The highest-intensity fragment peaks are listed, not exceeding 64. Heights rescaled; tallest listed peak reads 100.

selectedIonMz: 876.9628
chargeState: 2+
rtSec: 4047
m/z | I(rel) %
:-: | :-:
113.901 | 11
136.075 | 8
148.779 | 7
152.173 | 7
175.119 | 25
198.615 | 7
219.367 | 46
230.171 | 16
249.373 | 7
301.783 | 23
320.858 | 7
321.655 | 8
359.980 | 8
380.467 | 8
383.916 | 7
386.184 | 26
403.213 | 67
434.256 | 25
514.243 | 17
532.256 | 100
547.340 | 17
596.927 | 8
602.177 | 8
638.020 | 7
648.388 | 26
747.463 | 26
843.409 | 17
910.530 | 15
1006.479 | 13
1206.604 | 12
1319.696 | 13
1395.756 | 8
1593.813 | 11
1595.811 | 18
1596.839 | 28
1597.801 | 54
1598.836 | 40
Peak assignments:
y1+	175.119
y3+	403.213
y4+	532.256
y7+	843.409
y8+	1006.479
y10+	1206.604
b1+	434.256
b2+	547.340
b3+	648.388
b4+	747.463
b5+	910.530
y3-NH3+	386.184
y4-H2O+	514.243
imm(Y)	136.075
Top hit: [+304.2071]-ELTVYPVDEPMR
Estimated confidence: 0.99
Modifications: a TMTpro tag on the N-terminus; Molecular formula: C72[13C]7H126N16[15N]2O24S; Monoisotopic mass: 1751.9089 Da; Bonds covered: 8 of 11; Residues whose order the peaks leave open: P6-D8, P10-M11

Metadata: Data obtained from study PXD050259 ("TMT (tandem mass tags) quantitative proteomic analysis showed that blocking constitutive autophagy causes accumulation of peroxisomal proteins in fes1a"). The sample originates from Arabidopsis thaliana. Sample details: material: seedlings; medium: MS solid medium. The protease used was trypsin. For these measurements the instrument was Q Exactive HF and fragmentation was done by HCD.